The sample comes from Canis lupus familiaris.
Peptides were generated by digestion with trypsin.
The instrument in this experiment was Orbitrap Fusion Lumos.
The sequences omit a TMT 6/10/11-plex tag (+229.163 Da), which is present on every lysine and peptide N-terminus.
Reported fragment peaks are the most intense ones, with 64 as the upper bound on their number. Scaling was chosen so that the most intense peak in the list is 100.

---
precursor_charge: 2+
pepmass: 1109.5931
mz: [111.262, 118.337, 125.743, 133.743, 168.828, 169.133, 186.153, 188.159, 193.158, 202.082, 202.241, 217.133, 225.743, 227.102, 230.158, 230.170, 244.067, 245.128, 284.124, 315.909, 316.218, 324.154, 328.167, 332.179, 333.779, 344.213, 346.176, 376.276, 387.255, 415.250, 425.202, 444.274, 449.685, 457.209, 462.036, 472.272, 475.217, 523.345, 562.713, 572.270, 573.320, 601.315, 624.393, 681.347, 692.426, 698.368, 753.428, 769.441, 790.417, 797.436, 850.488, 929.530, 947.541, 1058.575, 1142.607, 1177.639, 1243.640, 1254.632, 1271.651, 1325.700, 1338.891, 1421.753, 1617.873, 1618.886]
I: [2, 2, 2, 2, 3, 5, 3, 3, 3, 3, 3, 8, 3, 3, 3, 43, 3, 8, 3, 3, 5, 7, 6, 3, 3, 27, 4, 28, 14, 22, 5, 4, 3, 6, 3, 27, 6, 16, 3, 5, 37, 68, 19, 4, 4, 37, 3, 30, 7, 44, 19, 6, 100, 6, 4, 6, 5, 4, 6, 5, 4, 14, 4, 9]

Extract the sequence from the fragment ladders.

The precursor, m/z 1109.5931 with charge state 2+, has neutral mass 2217.172 Da.

y series (read from the C-terminus; start 19.018, water plus a proton):
y1 376.276: +357.258 = K(+229.16)
y2 523.345: +147.069 = F
y3 624.393: +101.048 = T
y4 753.428: +129.035 = E
y5 850.488: +97.060 = P
y6 947.541: +97.053 = P
y8 1177.639: +230.098 = perhaps E + T, or M + V (order unknown)
y10 1421.753: +244.114 = perhaps F + P, or L/I + M (order unknown)
y12 1617.873: +196.120 = perhaps P + V (order unknown)
Final y -> MH+: 600.31 = unidentified residues

b ladder (N-terminus first), start = proton (1.007):
b1 344.213: +343.206 = N with the terminal +229.16
b2 415.250: +71.037 = A
b3 472.272: +57.022 = G
b4 601.315: +129.043 = E
b5 698.368: +97.053 = P
b6 797.436: +99.068 = V
b(n) 1142.607: +345.171 = unidentified residues
b(n) 1271.651: +129.044 = E

From b 1142.607, y 1177.639 and the neutral mass: 101.06 = T

From these steps alone: NAGEPV{244.114}TEPPETFK.

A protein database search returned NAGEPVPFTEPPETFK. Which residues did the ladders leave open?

PF weighs 244.121, for the gap of 244.114.
Its calculated mass is 2217.172 Da, and the precursor gives 2217.172.

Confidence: 0.99
Assignments:
| m/z | ion |
|---|---|
| 376.276 | y1+ |
| 523.345 | y2+ |
| 624.393 | y3+ |
| 753.428 | y4+ |
| 850.488 | y5+ |
| 947.541 | y6+ |
| 1177.639 | y8+ |
| 1421.753 | y10+ |
| 1617.873 | y12+ |
| 344.213 | b1+ |
| 415.250 | b2+ |
| 472.272 | b3+ |
| 601.315 | b4+ |
| 698.368 | b5+ |
| 797.436 | b6+ |
| 1142.607 | b9+ |
| 1271.651 | b10+ |
| 929.530 | y6-H2O+ |
| 1058.575 | y7-H2O+ |
| 681.347 | b5-NH3+ |
| 1254.632 | b10-NH3+ |
| 316.218 | a1+ |
| 387.255 | a2+ |
| 444.274 | a3+ |
| 573.320 | a4+ |
| 769.441 | a6+ |
| 217.133 | int. PF-CO |
| 227.102 | int. EP |
| 245.128 | int. PF |
| 284.124 | int. GEP |
| 324.154 | int. EPP |
| 328.167 | int. PFT-H2O |
| 346.176 | int. PFT |
| 425.202 | int. TEPP |
| 475.217 | int. PFTE |
| 572.270 | int. PFTEP |
| 230.170 | intact tag |